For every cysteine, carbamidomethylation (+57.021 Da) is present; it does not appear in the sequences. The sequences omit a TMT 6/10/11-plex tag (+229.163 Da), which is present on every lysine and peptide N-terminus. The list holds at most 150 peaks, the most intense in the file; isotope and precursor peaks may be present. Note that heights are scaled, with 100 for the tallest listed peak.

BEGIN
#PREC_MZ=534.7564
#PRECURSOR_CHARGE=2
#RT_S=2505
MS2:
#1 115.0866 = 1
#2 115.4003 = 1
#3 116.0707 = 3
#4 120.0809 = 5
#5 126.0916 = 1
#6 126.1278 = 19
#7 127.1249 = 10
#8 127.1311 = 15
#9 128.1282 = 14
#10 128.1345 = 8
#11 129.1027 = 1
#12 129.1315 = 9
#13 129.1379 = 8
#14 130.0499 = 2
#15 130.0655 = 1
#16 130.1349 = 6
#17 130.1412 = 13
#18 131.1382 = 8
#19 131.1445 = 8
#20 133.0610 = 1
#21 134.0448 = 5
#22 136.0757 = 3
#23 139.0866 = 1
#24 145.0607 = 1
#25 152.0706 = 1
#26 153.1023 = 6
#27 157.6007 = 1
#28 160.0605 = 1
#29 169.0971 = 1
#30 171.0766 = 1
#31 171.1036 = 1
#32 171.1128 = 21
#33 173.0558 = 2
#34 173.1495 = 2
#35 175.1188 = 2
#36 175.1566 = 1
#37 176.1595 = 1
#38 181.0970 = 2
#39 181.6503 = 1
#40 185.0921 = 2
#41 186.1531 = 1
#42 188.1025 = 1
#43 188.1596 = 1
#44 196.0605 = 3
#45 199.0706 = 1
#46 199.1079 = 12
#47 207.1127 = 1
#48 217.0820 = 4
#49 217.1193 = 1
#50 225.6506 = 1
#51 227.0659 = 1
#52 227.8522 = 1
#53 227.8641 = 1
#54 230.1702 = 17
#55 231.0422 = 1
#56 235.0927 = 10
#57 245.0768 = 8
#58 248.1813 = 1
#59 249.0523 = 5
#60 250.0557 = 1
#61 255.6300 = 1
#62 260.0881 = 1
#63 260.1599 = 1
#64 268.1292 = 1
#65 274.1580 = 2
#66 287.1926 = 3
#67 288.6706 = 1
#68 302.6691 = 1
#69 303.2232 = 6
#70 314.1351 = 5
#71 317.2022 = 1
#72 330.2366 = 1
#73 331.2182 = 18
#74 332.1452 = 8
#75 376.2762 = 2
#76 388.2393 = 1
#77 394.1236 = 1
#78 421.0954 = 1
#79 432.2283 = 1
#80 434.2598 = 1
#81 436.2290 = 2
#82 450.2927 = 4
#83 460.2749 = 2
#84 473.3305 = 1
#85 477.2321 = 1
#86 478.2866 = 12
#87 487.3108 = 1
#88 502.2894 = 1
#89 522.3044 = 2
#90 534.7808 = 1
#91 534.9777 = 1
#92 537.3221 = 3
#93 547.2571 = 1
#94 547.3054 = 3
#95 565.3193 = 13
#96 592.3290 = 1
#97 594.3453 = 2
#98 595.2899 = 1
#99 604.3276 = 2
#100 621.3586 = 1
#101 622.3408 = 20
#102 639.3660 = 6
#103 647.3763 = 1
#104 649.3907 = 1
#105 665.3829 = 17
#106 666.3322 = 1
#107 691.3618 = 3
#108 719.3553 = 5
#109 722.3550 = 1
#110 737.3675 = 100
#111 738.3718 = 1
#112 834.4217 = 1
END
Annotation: 134.0448 = y1 +D, 235.0927 = y2 +T, 332.1452 = y3 +P, 331.2182 = b1 +T, 478.2866 = b2 +F, 565.3193 = b3 +S, 622.3408 = b4 +G, 737.3675 = b5 +D, 834.4217 = b6 +P, 217.0820 = y2-H2O, 314.1351 = y3-H2O, 460.2749 = b2-H2O, 547.3054 = b3-H2O, 604.3276 = b4-H2O, 719.3553 = b5-H2O, 303.2232 = a1, 450.2927 = a2, 537.3221 = a3, 594.3453 = a4, 145.0607 = SG internal, 171.1128 = PT-CO internal, 173.0558 = GD internal, 181.0970 = PT-H2O internal, 199.1079 = PT internal, 260.0881 = SGD internal, 120.0809 = immonium F, 230.1702 = whole tag, 126.1278 = tag reporter, 127.1249 = tag reporter, 127.1311 = tag reporter, 128.1282 = tag reporter, 128.1345 = tag reporter, 129.1315 = tag reporter, 129.1379 = tag reporter, 130.1349 = tag reporter, 130.1412 = tag reporter, 131.1382 = tag reporter, 131.1445 = tag reporter, 738.3718 = b5 isotope
Peptide: TFSGDPTD
How sure: 99%
Formula: C43[13C]4H70N9[15N]O18
Explained intensity: 77%
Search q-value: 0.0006
Neutral mass: 1067.498 Da

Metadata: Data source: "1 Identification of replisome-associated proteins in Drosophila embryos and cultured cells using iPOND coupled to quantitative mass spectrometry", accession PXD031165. The sample originates from Drosophila melanogaster. Peptides were produced with trypsin as the protease. Fragmentation = HCD.